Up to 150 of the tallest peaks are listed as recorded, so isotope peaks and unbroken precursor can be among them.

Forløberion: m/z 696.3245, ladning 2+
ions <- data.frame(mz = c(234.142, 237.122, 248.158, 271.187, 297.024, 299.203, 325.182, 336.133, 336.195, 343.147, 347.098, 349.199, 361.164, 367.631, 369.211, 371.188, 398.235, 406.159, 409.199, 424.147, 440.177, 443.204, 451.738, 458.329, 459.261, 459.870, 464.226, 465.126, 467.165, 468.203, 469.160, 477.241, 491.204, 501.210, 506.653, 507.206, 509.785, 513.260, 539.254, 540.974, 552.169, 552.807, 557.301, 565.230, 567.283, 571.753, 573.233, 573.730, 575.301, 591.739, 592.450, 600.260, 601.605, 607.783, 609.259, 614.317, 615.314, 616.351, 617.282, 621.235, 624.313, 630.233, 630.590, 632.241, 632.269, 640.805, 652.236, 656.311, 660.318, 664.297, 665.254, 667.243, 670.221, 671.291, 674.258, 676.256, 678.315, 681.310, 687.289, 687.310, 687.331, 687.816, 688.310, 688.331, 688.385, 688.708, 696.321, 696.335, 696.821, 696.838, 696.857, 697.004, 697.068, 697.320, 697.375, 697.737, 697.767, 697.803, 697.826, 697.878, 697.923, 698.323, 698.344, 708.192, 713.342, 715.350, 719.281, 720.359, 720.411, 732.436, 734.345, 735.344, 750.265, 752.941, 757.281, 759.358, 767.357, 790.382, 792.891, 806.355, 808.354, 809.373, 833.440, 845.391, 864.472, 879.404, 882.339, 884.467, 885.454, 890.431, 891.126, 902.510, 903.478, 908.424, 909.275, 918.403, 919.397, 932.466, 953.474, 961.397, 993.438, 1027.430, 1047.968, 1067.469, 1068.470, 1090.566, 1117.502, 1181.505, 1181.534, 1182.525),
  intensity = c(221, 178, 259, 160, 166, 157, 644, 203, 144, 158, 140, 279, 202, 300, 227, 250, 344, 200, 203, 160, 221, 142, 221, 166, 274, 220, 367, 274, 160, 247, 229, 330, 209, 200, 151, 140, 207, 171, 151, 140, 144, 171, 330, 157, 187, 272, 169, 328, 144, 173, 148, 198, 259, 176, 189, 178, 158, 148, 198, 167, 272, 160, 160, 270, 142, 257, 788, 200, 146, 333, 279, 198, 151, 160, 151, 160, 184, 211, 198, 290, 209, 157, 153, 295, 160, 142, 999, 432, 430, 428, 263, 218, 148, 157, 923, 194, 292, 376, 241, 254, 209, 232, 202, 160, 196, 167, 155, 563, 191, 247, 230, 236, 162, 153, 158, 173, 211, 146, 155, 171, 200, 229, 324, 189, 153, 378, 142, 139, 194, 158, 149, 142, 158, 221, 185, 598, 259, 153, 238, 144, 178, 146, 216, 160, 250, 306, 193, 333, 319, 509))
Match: PLNTSAEQSDTTK (0.60)
Measured neutral mass: 1390.634 Da
Peak assignments: y2 at 248.158; b3 at 325.182; y3 at 349.199; b4-NH3 at 409.199; y4 at 464.226; b5 at 513.260; b6-NH3 at 567.283; p-H2O^2 at 687.331; p^2 at 696.321; p^2 iso1 at 696.821; b7 at 713.342; y7 at 808.354; y8 at 879.404; y10 at 1067.469; y11 at 1181.534

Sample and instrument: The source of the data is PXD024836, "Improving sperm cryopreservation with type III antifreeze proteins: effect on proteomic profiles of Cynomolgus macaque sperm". Sample details: organism: Macaca fascicularis; material: sperm. Proteolysis: trypsin. Spectrometer: timsTOF Pro.